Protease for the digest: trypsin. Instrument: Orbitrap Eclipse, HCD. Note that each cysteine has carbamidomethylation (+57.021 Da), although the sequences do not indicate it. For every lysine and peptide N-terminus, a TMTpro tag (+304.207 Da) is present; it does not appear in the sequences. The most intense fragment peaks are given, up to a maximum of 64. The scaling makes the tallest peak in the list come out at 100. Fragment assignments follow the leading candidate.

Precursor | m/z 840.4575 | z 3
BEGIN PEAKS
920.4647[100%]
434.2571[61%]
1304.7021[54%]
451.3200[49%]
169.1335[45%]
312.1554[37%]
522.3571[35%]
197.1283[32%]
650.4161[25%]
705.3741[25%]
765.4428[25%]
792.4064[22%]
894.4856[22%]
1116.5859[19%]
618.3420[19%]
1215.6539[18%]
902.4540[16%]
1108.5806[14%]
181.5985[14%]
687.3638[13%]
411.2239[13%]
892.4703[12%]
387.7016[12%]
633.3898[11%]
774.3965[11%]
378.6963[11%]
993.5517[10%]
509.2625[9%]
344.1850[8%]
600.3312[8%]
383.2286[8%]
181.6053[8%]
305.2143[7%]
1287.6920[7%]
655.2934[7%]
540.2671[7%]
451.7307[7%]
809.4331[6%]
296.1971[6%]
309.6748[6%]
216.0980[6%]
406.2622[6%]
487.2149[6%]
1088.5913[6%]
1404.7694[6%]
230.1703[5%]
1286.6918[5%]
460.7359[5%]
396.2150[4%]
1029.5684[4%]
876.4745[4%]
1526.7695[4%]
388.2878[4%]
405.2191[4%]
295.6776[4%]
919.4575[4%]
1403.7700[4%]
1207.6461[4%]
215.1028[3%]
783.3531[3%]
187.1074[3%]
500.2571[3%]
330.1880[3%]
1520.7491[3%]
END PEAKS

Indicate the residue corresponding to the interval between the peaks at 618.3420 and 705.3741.
The gap comes to 87.0321. The residue that fits is serine (S), residue mass 87.0320.

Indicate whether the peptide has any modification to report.
No, there is none to report.

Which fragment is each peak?
920.4647 is b6, 434.2571 is b1, 1304.7021 is y9, 451.3200 is y1, 169.1335 is internal PV-28, 312.1554 is internal PVD, 522.3571 is y2, 197.1283 is internal PV, 650.4161 is y3, 705.3741 is b4, 765.4428 is y4, 792.4064 is b5, 894.4856 is y5, 1116.5859 is b8, 618.3420 is b3, 1215.6539 is b9, 902.4540 is b6-18, 1108.5806 is y7, 687.3638 is b4-18, 411.2239 is internal VPVD, 892.4703 is a6, 633.3898 is y3-17, 774.3965 is b5-18, 993.5517 is y6, 600.3312 is b3-18, 383.2286 is y4(2+), 305.2143 is tag ion, 1287.6920 is y9-18 M+1, 655.2934 is internal PVDVED, 540.2671 is internal PVDVE, 296.1971 is internal PVV, 216.0980 is internal SQ, 406.2622 is a1, 487.2149 is internal PSSSQ, 1088.5913 is a8, 1404.7694 is y10 M+1, 1286.6918 is y9-18, 876.4745 is y5-18, 1403.7700 is y10, 1207.6461 is y8, 215.1028 is internal VD, 187.1074 is internal VD-28

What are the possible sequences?
1. EPSSSQPVVPVDVEDQAK (confidence 0.99)

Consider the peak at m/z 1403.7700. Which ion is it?
You are looking at y10 at m/z 1403.7700, which corresponds to the last 10 residues (VPVDVEDQAK), charge 1+.